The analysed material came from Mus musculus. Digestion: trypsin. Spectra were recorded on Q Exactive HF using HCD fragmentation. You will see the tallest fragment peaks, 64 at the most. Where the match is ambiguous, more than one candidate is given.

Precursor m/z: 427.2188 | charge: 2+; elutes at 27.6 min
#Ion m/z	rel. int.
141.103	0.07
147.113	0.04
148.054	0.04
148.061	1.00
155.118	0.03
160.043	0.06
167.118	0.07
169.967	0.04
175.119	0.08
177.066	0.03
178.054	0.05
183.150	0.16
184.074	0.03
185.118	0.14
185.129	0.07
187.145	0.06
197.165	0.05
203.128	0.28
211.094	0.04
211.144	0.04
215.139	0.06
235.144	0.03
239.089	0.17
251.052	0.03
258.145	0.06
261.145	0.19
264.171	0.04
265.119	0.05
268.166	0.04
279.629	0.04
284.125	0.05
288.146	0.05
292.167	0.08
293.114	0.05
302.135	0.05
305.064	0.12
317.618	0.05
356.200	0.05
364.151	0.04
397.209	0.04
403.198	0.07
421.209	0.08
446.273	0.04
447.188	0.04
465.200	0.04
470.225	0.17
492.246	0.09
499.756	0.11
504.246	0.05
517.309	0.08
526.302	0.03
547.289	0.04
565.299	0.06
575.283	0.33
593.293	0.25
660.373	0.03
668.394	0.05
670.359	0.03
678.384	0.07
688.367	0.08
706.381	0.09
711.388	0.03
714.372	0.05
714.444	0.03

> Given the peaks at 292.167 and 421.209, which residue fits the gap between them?
Observed difference: 129.042. Matching residue: glutamate (E). Residue mass: 129.043.

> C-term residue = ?
Glutamate, i.e. E.

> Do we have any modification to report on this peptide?
Modifications to report: none.

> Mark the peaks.
* 148.06 = y1
* 261.15 = y2
* 292.17 = b2
* 421.21 = b3
* 492.25 = b4
* 593.29 = b5
* 706.38 = b6
* 403.20 = b3-H2O
* 575.28 = b5-H2O
* 288.15 = b5-H2O++
* 688.37 = b6-H2O
* 264.17 = a2
* 565.30 = a5
* 678.38 = a6
* 187.15 = internal TL-CO
* 215.14 = internal TL
* 265.12 = internal YE-CO
* 284.13 = internal EAT-H2O
* 293.11 = internal YE
* 302.14 = internal EAT
* 364.15 = internal YEA
* 465.20 = internal YEAT

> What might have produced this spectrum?
* KYEATLE: 95%